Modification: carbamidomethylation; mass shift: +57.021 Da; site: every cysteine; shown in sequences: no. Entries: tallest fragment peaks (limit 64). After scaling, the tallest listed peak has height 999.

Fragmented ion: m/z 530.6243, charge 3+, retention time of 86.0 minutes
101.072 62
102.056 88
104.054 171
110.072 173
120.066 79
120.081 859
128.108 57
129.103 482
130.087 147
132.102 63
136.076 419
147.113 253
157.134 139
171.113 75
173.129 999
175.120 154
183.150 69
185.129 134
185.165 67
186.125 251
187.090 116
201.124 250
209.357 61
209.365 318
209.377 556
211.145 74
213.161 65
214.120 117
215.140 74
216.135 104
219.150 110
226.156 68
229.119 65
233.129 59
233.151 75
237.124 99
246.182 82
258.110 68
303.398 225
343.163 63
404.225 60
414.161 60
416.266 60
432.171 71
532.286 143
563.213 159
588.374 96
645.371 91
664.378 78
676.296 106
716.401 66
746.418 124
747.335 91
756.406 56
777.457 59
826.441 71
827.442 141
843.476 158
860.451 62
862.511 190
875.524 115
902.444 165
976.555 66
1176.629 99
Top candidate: SLNVEANPKDLYVK
Assignment confidence: 0.90
Modifications: none
Molecular formula: C71H116N18O23
Calculated mass: 1588.8461 Da
Precursor error: +3.1 ppm
Bond coverage: 6 of 13
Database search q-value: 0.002
Observed mass: 1588.851 Da
Peak labels: y1 (147.113), y2 (246.182), y7 (862.511), y8 (976.555), y10 (1176.629), b2 (201.124), y1-H2O (129.103), y1-NH3 (130.087), a2 (173.129), int. NVE (343.163), int. PKDLYV (716.401), Imm-E (102.056), Imm-Y (136.076)

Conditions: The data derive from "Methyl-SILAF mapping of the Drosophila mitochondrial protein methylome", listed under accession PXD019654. Sample species: Drosophila melanogaster. Protease: trypsin. Fragmentation technique: HCD.